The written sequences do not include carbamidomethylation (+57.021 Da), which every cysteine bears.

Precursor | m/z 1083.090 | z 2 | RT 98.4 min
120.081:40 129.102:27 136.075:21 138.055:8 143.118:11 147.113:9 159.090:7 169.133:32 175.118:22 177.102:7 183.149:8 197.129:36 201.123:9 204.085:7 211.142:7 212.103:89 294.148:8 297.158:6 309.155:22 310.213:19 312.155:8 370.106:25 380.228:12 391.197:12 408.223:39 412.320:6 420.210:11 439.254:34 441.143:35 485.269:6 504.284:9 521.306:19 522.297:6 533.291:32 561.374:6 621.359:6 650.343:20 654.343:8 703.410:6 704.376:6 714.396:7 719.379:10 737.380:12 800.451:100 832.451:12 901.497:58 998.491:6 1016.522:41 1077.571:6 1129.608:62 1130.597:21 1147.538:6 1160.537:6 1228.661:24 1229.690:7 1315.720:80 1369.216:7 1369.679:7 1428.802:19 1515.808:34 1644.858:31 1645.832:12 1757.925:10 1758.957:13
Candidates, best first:
1. PNPVLESISVIDTPGILSGEK | 98%
Molecular formula: C96H161N23O33; Calculated mass: 2164.1627 Da; Bond coverage: 15 of 20; Species: Homo sapiens
Explained peaks:
- 800.451: y8
- 212.103: b2
- 1315.720: y13
- 1129.608: y11
- 901.497: y9
- 1016.522: y10
- 408.223: b4
- 197.129: int PV
- 1515.808: y15
- 439.254: int PVLE
- 533.291: y5
- 169.133: int PV-CO
- 1644.858: y16
- 129.102: y1-H2O
- 1228.661: y12
- 309.155: b3
- 650.343: b6
- 521.306: b5
- 310.213: int PVL
- 1428.802: y14
- 391.197: b4-NH3
- 737.380: b7
- 380.228: a4
- 832.451: b8-H2O
- 420.210: y4
- 719.379: b7-H2O
- 201.123: int SI
- 147.113: y1
- 504.284: b5-NH3

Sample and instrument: Sampled organism(s): Homo sapiens. The sample: material: liver tissue; method: LC-MS/MS, Q Exactive HF. Precursor fragmentation: HCD.